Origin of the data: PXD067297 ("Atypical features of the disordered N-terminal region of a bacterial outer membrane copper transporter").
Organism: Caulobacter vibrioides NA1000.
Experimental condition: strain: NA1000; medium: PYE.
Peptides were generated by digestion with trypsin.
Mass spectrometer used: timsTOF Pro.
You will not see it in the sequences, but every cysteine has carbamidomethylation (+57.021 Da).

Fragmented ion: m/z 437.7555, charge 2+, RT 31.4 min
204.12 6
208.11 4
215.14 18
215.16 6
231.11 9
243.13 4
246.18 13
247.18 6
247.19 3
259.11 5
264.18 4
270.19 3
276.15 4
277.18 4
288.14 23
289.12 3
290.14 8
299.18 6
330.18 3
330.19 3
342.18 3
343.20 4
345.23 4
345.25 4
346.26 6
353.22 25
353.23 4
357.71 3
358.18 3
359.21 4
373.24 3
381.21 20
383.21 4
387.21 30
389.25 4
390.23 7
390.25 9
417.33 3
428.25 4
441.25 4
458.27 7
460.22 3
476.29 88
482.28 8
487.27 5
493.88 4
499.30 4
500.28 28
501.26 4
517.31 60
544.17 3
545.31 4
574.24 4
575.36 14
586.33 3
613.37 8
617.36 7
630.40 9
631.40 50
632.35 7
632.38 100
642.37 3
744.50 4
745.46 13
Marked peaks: 246.18 y2; 345.25 y3; 476.29 y4; 575.36 y5; 632.38 y6; 745.46 y7; 373.24 y7^2+; 243.13 b2; 381.21 b4-H2O; 215.14 a2; 288.14 GVM internal; 387.21 GVMV internal
Possible sequences: {"ELGVMVVK": 0.99}
Modified residues: none | Calculated monoisotopic mass: 873.4994 Da | Share of listed intensity explained: 46% | Bonds covered: 6 of 7 | From protein: Acetoacetyl-CoA reductase (CCNA_00545, A0A0H3C629) | Position in protein: 46-53 | Taxon: Caulobacter vibrioides | Measured neutral mass: 873.496 Da | Residues the ladder does not order: V7-K8